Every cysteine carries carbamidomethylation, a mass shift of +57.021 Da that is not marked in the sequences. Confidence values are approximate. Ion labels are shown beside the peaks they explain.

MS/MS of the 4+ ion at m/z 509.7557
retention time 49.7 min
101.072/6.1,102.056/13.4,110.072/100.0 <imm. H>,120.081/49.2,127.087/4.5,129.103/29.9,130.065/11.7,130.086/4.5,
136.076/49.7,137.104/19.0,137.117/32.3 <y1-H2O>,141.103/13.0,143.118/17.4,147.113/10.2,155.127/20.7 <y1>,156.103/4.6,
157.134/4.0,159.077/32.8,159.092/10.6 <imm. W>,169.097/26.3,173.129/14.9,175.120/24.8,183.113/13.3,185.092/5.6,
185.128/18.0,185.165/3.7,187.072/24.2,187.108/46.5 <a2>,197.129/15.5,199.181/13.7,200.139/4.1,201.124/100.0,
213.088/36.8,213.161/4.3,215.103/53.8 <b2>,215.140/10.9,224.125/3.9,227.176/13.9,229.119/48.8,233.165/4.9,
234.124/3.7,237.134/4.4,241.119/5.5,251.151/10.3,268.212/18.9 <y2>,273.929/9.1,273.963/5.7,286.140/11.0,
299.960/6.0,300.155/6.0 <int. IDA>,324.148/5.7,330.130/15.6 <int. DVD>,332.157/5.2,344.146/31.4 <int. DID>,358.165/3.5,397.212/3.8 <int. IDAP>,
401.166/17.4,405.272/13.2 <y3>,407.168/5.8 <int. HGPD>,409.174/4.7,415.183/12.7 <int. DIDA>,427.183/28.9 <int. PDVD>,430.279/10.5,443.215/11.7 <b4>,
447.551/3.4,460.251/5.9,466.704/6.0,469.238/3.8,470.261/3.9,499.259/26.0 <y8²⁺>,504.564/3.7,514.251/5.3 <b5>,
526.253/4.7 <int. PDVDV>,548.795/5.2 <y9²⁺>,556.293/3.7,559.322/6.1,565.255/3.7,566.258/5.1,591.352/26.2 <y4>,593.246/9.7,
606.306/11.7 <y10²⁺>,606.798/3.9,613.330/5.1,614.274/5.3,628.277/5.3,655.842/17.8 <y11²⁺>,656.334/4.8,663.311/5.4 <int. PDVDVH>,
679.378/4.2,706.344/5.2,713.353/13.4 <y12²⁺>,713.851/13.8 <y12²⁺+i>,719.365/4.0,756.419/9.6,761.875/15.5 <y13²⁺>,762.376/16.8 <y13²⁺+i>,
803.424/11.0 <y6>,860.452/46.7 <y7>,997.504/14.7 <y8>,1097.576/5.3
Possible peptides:
#1 VDIDAPDVDVHGPDWHLK[Label:13C(6)15N(2)] (99%)
Modifications: a heavy SILAC label on K18
Molecular formula: C85[13C]6H134N22[15N]2O29
Matched intensity: 43%
Backbone bonds with an ion: 14 of 17
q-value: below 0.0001

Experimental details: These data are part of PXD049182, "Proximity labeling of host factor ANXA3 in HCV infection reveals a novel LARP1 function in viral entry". Recorded for this sample: organism: Homo sapiens; hepatitis C virus; strain: Huh7.5; material: cell lysate streptavidin pull-down; extract: biotinylated proteins, streptavidin enrichment, in-gel trypsin digest. For digestion, trypsin was used. Acquired on Q Exactive with HCD.